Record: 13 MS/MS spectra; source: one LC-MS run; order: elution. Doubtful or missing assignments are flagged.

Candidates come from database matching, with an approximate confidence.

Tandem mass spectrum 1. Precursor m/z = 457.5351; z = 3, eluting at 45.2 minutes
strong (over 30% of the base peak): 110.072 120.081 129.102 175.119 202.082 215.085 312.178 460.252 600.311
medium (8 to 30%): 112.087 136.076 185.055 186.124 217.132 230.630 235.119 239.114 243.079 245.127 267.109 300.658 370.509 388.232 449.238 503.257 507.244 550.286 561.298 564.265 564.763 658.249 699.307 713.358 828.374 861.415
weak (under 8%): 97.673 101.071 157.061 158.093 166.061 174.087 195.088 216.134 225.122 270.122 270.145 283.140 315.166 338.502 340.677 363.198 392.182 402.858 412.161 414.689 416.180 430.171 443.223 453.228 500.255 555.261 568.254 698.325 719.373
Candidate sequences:
#1 C[+39.9949]VDGKDYTHHR | likely, 75%
Peaks accounted for: immonium H (110.07), immonium R-NH3 (112.09), immonium Y (136.08), y1-NH3+ (158.09), y1+ (175.12), a2+ (215.09), y3++ (225.12), b2+ (243.08), y2+ (312.18), y8+++ (338.50), y6++ (414.69), int DGKD (416.18), y3+ (449.24), y8++ (507.24), y4+ (550.29), y9++ (564.76), b6+ (658.25), y5+ (713.36), y6+ (828.37)

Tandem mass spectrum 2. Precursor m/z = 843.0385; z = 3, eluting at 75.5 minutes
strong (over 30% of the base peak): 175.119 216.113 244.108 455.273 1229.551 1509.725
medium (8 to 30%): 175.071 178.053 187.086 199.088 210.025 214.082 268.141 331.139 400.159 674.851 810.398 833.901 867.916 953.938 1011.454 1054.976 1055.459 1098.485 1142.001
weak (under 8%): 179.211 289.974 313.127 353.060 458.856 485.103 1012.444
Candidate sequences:
#1 GWSSSDGDDGDVSGESSSTPLRATR isolated at M+1 | very likely, 90%
Mods: none
Theoretical neutral mass: 2525.0902 Da
Bonds covered: 9 of 24
Peaks accounted for: int SS (175.07), y1+ (175.12), a2+ (216.11), b2+ (244.11), b3-H2O+ (313.13), b3+ (331.14), b4-H2O+ (400.16), y13++ (674.85), y16++ (810.40), y17++ (867.92), y19++ (953.94), y20++ (1011.45), y21++ (1054.98), y22++ (1098.49), y23++ (1142.00)

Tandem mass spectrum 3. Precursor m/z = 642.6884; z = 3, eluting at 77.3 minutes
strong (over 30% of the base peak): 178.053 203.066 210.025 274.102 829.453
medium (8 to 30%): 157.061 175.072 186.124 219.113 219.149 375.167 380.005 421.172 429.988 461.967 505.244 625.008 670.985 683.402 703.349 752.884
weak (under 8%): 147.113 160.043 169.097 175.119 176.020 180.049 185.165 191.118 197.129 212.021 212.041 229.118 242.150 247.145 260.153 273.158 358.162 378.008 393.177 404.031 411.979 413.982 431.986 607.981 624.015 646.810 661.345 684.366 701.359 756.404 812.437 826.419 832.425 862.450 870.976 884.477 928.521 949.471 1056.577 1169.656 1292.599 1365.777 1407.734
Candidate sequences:
#1 GKSWTPVLQVPQRTAEK isolated at M+1 | very likely, 90%
Mods: none
Theoretical neutral mass: 1924.0530 Da
Bonds covered: 8 of 16
Peaks accounted for: y1+ (147.11), b2-NH3+ (169.10), b2+ (186.12), b3+ (273.16), y12++ (683.40), b7+ (756.40), y7-NH3+ (812.44), y7+ (829.45), y8+ (928.52), y9+ (1056.58), y10+ (1169.66), y12+ (1365.78)

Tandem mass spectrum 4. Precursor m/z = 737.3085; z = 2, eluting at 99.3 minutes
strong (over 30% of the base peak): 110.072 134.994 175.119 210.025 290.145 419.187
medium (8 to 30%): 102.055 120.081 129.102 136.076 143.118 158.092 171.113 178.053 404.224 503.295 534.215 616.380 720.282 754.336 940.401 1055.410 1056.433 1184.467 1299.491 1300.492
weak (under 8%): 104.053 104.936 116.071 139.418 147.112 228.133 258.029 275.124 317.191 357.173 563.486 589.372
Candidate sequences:
#1 LGEGIFDADDEDR + a sodium ion in place of a proton (+21.982 Da) (site open) | very likely, 90%
Peaks accounted for: immonium E (102.06), immonium F (120.08), a2+ (143.12), y1-NH3+ (158.09), b2+ (171.11), y1+ (175.12), y2+ (290.15), b4+ (357.17), y3+ (419.19), y4+ (534.22), y6+ (720.28), b7+ (754.34), b9+ (940.40), b11+ (1184.47), b12+ (1299.49), b12+ M+1 (1300.49)

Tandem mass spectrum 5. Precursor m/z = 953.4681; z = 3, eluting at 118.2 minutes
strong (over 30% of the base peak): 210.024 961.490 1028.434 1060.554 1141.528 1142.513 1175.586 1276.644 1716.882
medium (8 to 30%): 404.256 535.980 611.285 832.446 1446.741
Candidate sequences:
#1 ASVEHSSQSDIPTAGLTDVEEAVEKTR isolated at M+2 | very likely, 90%
Mods: none
Theoretical neutral mass: 2855.3785 Da
Bonds covered: 10 of 26
Peaks accounted for: y3+ (404.26), b6+ (611.29), y7+ (832.45), y8+ (961.49), b10+ (1028.43), y9+ (1060.55), b11+ (1141.53), y10+ (1175.59), y11+ (1276.64), y13+ (1446.74)

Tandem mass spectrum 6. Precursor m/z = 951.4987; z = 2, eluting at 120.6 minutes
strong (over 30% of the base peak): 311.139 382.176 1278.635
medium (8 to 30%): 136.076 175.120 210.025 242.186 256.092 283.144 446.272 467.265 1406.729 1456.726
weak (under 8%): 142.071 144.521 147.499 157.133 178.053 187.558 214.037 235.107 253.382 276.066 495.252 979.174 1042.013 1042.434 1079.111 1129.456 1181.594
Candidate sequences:
#1 FYAIKPASTIFGSDLDR isolated at M+1 | very likely, 90%
Mods: none
Theoretical neutral mass: 1899.9731 Da
Bonds covered: 6 of 16
Peaks accounted for: immonium Y (136.08), y1+ (175.12), int YA (235.11), int IK (242.19), a2+ (283.14), b2+ (311.14), b3+ (382.18), y11+ (1181.59), y12+ (1278.64), y13+ (1406.73)

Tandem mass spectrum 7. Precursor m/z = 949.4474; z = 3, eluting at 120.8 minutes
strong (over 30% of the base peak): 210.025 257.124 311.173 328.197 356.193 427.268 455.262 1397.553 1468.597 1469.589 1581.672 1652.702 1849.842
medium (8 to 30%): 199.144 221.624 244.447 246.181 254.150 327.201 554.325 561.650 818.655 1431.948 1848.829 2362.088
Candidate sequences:
#1 AGAGVVVAADADPVALANAESTYHEC[+57.0215]MR isolated at M+1 | very likely, 90%
Mods: carbamidomethylation on C26
Theoretical neutral mass: 2844.3171 Da
Bonds covered: 9 of 27
Peaks accounted for: int VV (199.14), b4+ (257.12), int AGVV (327.20), a5+ (328.20), b5+ (356.19), a6+ (427.27), b6+ (455.26), b7+ (554.33), y11+ (1397.55), y12+ (1468.60), y12+ M+1 (1469.59), y13+ (1581.67), y14+ (1652.70), y16+ (1848.83), y16+ M+1 (1849.84), b25-H2O+ (2362.09)

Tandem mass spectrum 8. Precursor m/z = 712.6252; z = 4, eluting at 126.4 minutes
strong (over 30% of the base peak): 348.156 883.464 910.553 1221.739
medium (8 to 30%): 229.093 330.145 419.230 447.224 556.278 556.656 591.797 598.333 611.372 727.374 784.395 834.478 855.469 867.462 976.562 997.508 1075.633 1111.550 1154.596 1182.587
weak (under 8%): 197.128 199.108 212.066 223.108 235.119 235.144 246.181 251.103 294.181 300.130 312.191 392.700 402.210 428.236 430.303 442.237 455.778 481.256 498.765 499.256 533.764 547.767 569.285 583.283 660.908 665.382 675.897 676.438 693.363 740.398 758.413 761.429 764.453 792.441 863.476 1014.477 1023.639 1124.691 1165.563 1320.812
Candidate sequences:
#1 HVASAMNVGFVPDGNPATPLVALAGRER isolated at M+1 | long shot, 35%
Peaks accounted for: y13++ (675.90), y15++ (761.43), y17++ (867.46), b10+ (1014.48), y23-NH3++ (1182.59)

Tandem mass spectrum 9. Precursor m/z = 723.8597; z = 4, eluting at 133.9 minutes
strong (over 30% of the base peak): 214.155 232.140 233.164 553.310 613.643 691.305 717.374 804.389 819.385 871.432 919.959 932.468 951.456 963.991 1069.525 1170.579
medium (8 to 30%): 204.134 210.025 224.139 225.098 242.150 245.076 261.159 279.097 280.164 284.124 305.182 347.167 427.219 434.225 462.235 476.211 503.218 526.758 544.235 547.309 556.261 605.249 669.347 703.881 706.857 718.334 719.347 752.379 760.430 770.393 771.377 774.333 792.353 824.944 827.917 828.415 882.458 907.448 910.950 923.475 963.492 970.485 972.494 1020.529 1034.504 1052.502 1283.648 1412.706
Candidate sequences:
#1 FIKGADDGFTPSLEELTHLTLEEDGR isolated at M+2 | near certain, 99%
Mods: none
Theoretical neutral mass: 2889.4032 Da
Bonds covered: 18 of 25
Peaks accounted for: y2+ (232.14), a2+ (233.16), int ED (245.08), b2+ (261.16), y3+ (347.17), int PSLE (427.22), y4+ (476.21), b10++ (526.76), int PSLEE (556.26), y5+ (605.25), y16+++ (613.64), int PSLEEL (669.35), y12++ (706.86), y6+ (718.33), y13++ (771.38), b8+ (804.39), y7+ (819.39), y14++ (827.92), y14++ M+1 (828.42), y15++ (871.43), y16-H2O++ (910.95), y16++ (919.96), y8+ (932.47), b9+ (951.46), y17++ (970.49), b10-H2O+ (1034.50), b10+ (1052.50), y9+ (1069.53), y10+ (1170.58), y11+ (1283.65), y12+ (1412.71)

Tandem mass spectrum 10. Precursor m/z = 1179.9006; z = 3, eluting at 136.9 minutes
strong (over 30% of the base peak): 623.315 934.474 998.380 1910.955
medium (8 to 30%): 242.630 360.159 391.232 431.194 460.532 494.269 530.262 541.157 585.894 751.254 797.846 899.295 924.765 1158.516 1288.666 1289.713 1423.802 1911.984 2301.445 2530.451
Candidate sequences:
#1 M[+15.9949]DYDEASAVPFDAVVPPPVSIGTEVPVDPSTYR isolated at M+1 | toss-up, 60%
Peaks accounted for: int VPPP (391.23), int PFDA (431.19), int PFDAV (530.26), b4+ (541.16), y5+ (623.32), b8+ (899.30), y8+ (934.47), b9+ (998.38), y18+ (1910.96)

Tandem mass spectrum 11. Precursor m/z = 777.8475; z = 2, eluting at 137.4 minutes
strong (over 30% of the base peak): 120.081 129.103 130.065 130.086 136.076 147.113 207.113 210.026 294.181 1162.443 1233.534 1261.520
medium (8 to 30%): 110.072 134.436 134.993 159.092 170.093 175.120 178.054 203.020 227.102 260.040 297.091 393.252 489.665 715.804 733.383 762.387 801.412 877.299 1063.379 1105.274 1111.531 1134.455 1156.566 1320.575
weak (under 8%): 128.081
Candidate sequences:
#1 SFDNEFDWVVFK with a sodium ion in place of a proton (+21.982 Da) (unlocalised) | very likely, 90%
Peaks accounted for: immonium F (120.08), y1-H2O+ (129.10), y1-NH3+ (130.09), y1+ (147.11), immonium W (159.09), a2+ (207.11), y2+ (294.18), y3+ (393.25), b7+ (877.30), b8+ (1063.38), a9+ (1134.46), b9+ (1162.44), b10+ (1261.52), y10+ (1320.58)

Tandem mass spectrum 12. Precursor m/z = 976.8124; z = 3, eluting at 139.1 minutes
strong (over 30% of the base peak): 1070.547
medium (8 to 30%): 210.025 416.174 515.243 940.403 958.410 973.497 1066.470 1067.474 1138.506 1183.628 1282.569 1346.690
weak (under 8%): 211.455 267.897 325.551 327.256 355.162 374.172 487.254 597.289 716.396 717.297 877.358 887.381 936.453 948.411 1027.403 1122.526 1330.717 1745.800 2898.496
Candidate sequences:
#1 TGIQDLGHNWC[+57.0215]WLYLPGAEELAIDR isolated at M+1 | very likely, 90%
Mods: carbamidomethylation on C11
Theoretical neutral mass: 2926.4072 Da
Bonds covered: 9 of 24
Peaks accounted for: int PGAE (355.16), y9++ (487.25), b5+ (515.24), int PGAEEL (597.29), y6+ (716.40), b9+ (936.45), y9+ (973.50), y10+ (1070.55), b10+ (1122.53), y11+ (1183.63), b11+ (1282.57), y12+ (1346.69)

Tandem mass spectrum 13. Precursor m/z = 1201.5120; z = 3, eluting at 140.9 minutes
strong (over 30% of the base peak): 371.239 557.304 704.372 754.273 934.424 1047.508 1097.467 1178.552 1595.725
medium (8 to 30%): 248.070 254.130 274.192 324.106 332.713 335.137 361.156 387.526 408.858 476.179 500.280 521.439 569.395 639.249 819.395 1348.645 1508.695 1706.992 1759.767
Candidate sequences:
#1 C[+57.0215]SLDYDP[+15.9949]FVC[+57.0215]YGNYAYSC[+57.0215]GLMLDDFGEPVR isolated at M+3 | very likely, 90%
Mods: carbamidomethylation on C1, oxidation on P7, carbamidomethylation on C10 and carbamidomethylation on C18
Theoretical neutral mass: 3598.4826 Da
Bonds covered: 17 of 29
Peaks accounted for: b2+ (248.07), y2+ (274.19), int YGN (335.14), b3+ (361.16), y3+ (371.24), b4+ (476.18), y4+ (500.28), y5+ (557.30), b5+ (639.25), y6+ (704.37), b6+ (754.27), y7+ (819.40), y8+ (934.42), y9+ (1047.51), y10+ (1178.55), y12+ (1348.65), y13+ (1508.70), y14+ (1595.73)

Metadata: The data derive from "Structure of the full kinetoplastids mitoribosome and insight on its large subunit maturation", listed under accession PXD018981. The study's record names Leishmania tarentolae and Trypanosoma cruzi cruzi. The enzyme used for digestion was trypsin. Instrument: Q Exactive (fragmentation by HCD).